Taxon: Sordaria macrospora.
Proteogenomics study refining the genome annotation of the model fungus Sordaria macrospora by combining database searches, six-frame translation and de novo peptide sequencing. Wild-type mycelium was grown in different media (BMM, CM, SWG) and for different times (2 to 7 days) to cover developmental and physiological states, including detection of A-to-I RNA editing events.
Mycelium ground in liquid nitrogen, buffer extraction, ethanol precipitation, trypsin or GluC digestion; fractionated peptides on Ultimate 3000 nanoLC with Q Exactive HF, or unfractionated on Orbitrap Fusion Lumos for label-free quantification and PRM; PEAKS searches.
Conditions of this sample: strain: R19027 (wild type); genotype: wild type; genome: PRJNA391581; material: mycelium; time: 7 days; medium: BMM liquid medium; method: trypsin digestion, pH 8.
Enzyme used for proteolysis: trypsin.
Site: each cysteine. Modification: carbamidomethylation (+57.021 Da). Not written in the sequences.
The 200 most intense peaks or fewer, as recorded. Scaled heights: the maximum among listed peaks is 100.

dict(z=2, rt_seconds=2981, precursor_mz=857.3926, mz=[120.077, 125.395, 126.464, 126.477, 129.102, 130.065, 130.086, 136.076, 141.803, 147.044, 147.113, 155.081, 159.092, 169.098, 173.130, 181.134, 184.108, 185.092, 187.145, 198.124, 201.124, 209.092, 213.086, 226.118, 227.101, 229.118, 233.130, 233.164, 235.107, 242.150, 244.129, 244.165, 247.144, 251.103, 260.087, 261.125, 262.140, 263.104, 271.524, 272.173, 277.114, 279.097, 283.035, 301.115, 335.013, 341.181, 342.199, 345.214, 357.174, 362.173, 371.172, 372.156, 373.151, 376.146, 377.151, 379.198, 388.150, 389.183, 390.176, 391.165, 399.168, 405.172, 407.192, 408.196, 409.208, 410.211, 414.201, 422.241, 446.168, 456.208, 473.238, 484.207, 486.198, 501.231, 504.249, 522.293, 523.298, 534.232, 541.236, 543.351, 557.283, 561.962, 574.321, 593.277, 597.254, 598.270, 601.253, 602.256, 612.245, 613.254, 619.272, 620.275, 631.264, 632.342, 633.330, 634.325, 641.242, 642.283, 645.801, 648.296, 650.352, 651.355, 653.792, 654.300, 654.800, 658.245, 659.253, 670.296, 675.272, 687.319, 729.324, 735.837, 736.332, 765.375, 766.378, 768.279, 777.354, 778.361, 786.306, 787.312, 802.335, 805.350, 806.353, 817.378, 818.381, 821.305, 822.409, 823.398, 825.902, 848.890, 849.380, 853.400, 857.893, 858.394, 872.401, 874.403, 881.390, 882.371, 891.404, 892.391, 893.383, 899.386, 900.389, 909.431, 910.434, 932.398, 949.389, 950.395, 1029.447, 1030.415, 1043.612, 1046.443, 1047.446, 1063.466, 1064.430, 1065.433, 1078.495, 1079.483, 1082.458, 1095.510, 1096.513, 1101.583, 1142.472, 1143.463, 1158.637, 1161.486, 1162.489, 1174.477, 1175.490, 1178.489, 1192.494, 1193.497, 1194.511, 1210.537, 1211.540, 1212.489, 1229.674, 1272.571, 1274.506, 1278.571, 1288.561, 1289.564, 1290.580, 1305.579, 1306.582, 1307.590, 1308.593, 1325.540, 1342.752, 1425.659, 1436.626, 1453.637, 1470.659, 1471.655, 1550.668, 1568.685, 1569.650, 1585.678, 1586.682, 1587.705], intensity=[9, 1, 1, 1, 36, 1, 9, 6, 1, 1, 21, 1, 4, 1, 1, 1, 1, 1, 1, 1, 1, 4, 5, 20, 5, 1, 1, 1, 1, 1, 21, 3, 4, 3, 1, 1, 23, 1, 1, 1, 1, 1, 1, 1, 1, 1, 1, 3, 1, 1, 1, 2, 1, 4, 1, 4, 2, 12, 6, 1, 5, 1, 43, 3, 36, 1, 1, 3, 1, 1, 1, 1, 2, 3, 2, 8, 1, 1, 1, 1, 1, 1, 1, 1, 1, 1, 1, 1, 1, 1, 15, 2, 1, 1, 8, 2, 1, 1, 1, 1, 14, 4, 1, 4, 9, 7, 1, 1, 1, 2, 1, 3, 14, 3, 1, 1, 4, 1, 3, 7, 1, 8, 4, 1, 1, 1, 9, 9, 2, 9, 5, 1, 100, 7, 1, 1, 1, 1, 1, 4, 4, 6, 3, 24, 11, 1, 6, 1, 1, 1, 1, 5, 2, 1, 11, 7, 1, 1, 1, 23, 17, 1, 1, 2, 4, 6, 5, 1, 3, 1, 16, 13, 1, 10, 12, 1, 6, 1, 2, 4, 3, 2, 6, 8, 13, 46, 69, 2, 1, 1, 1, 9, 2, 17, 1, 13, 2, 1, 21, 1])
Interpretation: KDYPDWSGDQIFDK, probability 99%
Formula: C78H108N18O26
Calculated monoisotopic mass: 1712.7682 Da
Mass error: +1.4 ppm
Explained intensity: 63%
Backbone bonds with an ion: 13 of 13
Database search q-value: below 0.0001
Protein: Heme peroxidase (SMACR_08010, A0A8S8ZUB8)
Measured neutral mass: 1712.771 Da
Peak identities:
129.102	y1-H2O
130.086	y1-NH3
136.076	imm Y
147.113	y1
159.092	imm W
185.092	int(PD-CO)
213.086	int(PD)
226.118	b2-H2O
227.101	b2-NH3
233.130	int(YP-CO)
235.107	int(FD-CO)
242.150	int(QI)
244.129	b2
251.103	int(DY-CO)
260.087	int(SGD)
261.125	int(YP)
262.140	y2
263.104	int(FD)
279.097	int(DY)
301.115	int(GDQ)
357.174	int(DQI)
379.198	a3
389.183	b3-H2O
399.168	int(PDW)
407.192	b3
408.196	b3 iso1
409.208	y3
410.211	y3 iso1
414.201	int(GDQI)
446.168	int(DWSG)
486.198	int(PDWS)
504.249	b4
522.293	y4
523.298	y4 iso1
597.254	y10-NH3 2+
601.253	b5-H2O
602.256	b5-H2O iso1
619.272	b5
620.275	b5 iso1
632.342	y5-H2O
633.330	y5-NH3
650.352	y5
651.355	y5 iso1
654.300	y11 2+
658.245	int(PDWSGD)
659.253	int(PDWSGD) iso1
735.837	y12 2+
765.375	y6
766.378	y6 iso1
777.354	a6
778.361	a6 iso1
805.350	b6
806.353	b6 iso1
822.409	y7
848.890	precursor-NH3 2+
892.391	b7
909.431	y8
910.434	y8 iso1
1064.430	b9
1065.433	b9 iso1
1078.495	y9-NH3
1095.510	y9
1096.513	y9 iso1
1174.477	b10-H2O
1192.494	b10
1193.497	b10 iso1
1210.537	y10
1211.540	y10 iso1
1288.561	b11-NH3
1289.564	b11-NH3 iso1
1290.580	y11-NH3
1305.579	b11
1307.590	y11
1308.593	y11 iso1
1453.637	y12-NH3
1470.659	y12
1585.678	y13
Further peaks fit a co-eluting peptide: GPAM(ox)LADGTQTIVVTPK, 2+, precursor 857.96. Ions: b2 155.081, y2 244.165, y3 345.214, b4 373.151, y5 543.351, b8 729.324, y10 1043.612, y11 1158.637, y12 1229.674, y13 1342.752